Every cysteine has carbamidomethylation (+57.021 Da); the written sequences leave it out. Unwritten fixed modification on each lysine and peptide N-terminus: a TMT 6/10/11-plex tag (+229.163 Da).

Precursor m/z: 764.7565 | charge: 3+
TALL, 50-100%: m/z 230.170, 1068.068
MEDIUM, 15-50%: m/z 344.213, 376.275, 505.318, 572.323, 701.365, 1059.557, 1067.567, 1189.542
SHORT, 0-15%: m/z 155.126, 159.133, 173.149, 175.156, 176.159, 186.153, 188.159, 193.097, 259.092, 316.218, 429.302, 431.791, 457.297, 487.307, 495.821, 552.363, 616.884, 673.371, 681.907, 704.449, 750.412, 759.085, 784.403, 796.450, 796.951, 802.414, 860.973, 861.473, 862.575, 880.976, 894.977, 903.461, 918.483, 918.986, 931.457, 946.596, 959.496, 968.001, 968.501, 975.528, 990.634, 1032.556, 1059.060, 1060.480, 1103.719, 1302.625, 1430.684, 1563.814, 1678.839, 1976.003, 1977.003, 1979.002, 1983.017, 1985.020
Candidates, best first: {"NLDETEEELQKEK": 0.99}
Mods: only the fixed ones | Calculated monoisotopic mass: 2291.2465 Da | Explained intensity: 61% | Measured neutral mass: 2291.248 Da | Order not shown by the fragments: none
Matched peaks: y1 376.275 | y2 505.318 | y3 862.575 | y3++ 431.791 | y4 990.634 | y4++ 495.821 | y5 1103.719 | y5++ 552.363 | y6++ 616.884 | y9++ 796.450 | y10++ 860.973 | y11++ 918.483 | b1 344.213 | b2 457.297 | b3 572.323 | b4 701.365 | b5 802.414 | b6 931.457 | b8 1189.542 | b9 1302.625 | b10 1430.684 | y2-H2O 487.307 | b5-H2O 784.403 | a1 316.218 | a2 429.302 | a4 673.371 | a6 903.461 | precursor-NH3+++ 759.085 | internal-EE 259.092 | cleaved tag 230.170 | y9++ M+1 796.951 | y10++ M+1 861.473 | y11++ M+1 918.986

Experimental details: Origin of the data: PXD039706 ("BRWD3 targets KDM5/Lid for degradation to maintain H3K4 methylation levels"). This one is from Drosophila melanogaster. Recorded for this sample: material: embryos; time: 18-24 h after egg laying; extract: anti-HA immunoprecipitation; mixed conditions: BRWD3-HA IP and Oregon-R control IP, 3 replicates each. The protein sample was treated with trypsin for digestion. Note that the data were acquired on Orbitrap Fusion with HCD fragmentation.